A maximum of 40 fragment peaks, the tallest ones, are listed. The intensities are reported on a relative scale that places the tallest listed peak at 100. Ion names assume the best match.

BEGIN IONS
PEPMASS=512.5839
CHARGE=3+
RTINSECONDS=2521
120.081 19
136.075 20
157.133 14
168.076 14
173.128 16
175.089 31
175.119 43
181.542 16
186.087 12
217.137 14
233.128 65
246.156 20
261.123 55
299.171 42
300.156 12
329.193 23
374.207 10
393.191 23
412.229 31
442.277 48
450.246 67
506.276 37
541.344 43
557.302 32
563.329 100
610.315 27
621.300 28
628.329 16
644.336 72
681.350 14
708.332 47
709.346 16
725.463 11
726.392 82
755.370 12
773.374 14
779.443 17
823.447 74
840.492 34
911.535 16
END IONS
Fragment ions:
ion	m/z
b(2)-H2O	168.076
y(1)	175.119
b(2)	186.087
y(2)	246.156
b(3)	299.171
y(3)-CH4SO	329.193
y(3)	393.191
y(4)-CH4SO	442.277
y(4)	506.276
y(5)-CH4SO	557.302
b(6)-H2O	610.315
y(5)	621.300
b(6)	628.329
y(6)-CH4SO	644.336
b(7)-H2O	681.350
y(6)	708.332
y(7)-CH4SO	773.374
Match: QGILTDAESDLM[Oxidation]AR, 0.99
Mods: oxidation on M12 | Monoisotopic mass: 1534.7297 Da | Precursor mass error: +0.1 ppm | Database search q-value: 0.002 | Neutral mass: 1534.730 Da | Order not shown by the fragments: Q1-G2, L4-D6, A7-E8

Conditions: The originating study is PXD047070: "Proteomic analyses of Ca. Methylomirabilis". Organism of origin: Methylomirabilis (SeqCode). Experimental condition: treatment: methane-dependent complete denitrification; method: LC-MS/MS data-dependent acquisition. Cleavage enzyme: trypsin. Fragmentation was carried out by HCD.